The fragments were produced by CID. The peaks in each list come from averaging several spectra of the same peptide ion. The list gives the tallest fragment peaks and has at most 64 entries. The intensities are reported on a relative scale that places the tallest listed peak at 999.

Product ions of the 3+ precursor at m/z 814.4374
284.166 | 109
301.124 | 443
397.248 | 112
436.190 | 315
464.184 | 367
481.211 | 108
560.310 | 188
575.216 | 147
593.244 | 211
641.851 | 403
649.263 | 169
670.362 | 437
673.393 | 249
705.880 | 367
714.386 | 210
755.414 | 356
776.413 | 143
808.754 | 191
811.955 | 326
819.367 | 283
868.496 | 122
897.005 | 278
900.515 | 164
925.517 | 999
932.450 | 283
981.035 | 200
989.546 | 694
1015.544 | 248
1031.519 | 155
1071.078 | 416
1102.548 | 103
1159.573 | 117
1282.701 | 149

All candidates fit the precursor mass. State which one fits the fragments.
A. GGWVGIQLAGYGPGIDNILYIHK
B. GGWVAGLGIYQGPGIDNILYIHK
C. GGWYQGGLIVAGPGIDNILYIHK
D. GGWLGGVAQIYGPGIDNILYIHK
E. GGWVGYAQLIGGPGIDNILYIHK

The answer is GGWYQGGLIVAGPGIDNILYIHK, option C. Matched b and y fragment ions: 13 for A, 13 for B, 25 for C, 13 for D and 17 for E.

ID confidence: 99%
Fragment assignments:
y18^2	925.517
y19^2	989.546
b3	301.124
y12^2	670.362
y20^2	1071.078
y11^2	641.851
b4	464.184
y13^2	705.880
y14^2	755.414
y15^2	811.955
a4	436.190
b9	932.450
b8	819.367
y17^2	897.005
y5	673.393
y8	1015.544
y20^3	714.386
y19-NH3^2	981.035
precursor-NH3^3	808.754
y4	560.310
b6	649.263
y7	900.515
b10	1031.519
y11	1282.701
b5-NH3	575.216
y21^3	776.413
y16^2	868.496
b12	1159.573
y3	397.248
y2	284.166
b11	1102.548